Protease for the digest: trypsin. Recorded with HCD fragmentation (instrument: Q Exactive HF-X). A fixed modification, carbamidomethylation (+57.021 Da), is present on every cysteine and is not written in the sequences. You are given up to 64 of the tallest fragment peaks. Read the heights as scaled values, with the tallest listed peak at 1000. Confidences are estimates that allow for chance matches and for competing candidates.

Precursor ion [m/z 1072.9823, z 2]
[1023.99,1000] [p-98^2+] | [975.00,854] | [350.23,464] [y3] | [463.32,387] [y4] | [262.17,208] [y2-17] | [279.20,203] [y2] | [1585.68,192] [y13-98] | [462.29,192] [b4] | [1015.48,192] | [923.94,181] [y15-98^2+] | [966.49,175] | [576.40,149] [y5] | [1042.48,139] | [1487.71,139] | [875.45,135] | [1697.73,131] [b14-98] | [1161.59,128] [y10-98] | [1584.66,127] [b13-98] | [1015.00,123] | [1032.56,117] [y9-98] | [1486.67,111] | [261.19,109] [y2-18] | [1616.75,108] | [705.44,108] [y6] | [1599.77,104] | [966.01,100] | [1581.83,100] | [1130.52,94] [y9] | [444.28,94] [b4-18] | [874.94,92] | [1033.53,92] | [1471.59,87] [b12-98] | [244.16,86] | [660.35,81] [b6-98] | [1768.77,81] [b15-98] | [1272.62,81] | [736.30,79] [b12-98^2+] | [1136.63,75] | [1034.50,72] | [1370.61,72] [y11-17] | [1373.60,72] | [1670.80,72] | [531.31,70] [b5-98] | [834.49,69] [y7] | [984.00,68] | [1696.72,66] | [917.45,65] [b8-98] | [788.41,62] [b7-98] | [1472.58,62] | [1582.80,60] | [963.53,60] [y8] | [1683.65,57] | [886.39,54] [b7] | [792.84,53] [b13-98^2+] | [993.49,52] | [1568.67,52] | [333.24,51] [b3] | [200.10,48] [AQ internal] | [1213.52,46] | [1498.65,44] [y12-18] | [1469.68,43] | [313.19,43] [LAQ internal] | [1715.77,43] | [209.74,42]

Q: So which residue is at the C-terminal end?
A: Lysine (K).

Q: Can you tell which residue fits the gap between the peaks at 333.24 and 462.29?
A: The separation is 129.05, consistent with glutamate (E) at residue mass 129.04.

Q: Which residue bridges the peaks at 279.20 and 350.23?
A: The observed gap, 71.03, agrees with the residue mass of alanine (A), 71.04.

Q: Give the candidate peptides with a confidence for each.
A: SLK[Label:2H(4)]ES[Phospho]EQES[Phospho]EEEILAQK[Label:2H(4)] (high)

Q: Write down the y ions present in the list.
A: y2, y3, y4, y5, y6, y7, y8 and y9.